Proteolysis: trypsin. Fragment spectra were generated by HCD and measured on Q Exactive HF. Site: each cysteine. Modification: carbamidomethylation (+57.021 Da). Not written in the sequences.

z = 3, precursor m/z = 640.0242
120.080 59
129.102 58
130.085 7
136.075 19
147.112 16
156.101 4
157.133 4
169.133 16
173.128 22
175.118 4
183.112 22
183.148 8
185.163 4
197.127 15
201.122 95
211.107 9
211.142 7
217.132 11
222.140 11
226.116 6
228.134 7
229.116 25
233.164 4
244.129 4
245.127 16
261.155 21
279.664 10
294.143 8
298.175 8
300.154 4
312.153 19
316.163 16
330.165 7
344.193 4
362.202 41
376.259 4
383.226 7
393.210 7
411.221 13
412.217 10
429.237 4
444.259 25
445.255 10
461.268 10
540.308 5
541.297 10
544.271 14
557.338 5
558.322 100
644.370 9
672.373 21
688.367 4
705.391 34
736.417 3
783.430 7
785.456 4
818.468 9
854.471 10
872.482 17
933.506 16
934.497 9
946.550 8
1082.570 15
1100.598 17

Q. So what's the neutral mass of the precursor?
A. Computed: 1917.051 Da. Method: (m/z − 1.00728) × 3.

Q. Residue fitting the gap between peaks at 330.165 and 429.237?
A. gap=99.072; residue=valine (V); residue mass=99.068

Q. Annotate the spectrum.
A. [(147.112, "y1 +K"), (261.155, "y2 +N"), (362.202, "y3 +T"), (461.268, "y4 +V"), (558.322, "y5 +P"), (279.664, "y5++"), (705.391, "y6 +F"), (818.468, "y7 +I"), (933.506, "y8 +D"), (229.116, "b2 +EV"), (330.165, "b3 +T"), (429.237, "b4 +V"), (557.338, "b5 +K"), (872.482, "b8 +PFA"), (1100.598, "b10 +ID"), (129.102, "y1-H2O"), (130.085, "y1-NH3"), (244.129, "y2-NH3"), (344.193, "y3-H2O"), (541.297, "y5-NH3"), (688.367, "y6-NH3"), (736.417, "y13-H2O++"), (211.107, "b2-H2O"), (312.153, "b3-H2O"), (411.221, "b4-H2O"), (540.308, "b5-NH3"), (783.430, "b7-H2O"), (854.471, "b8-H2O"), (1082.570, "b10-H2O"), (672.373, "b12-NH3++"), (201.122, "a2"), (169.133, "int. PV-CO"), (197.127, "int. PV"), (217.132, "int. PF-CO"), (245.127, "int. PF"), (298.175, "int. PVT"), (300.154, "int. AID"), (316.163, "int. PFA"), (412.217, "int. PVTN"), (444.259, "int. KPFA"), (544.271, "int. PFAID"), (120.080, "F immonium")]

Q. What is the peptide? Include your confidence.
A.
  EVTVKPFAIDIFPVTNK, confident

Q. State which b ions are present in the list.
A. b2, b3, b4, b5, b8 and b10.

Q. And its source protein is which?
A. Inactive C-alpha-formylglycine-generating enzyme 2 (Sumf2, Q8BPG6), residues 64 to 80.

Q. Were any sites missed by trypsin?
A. No missed cleavages.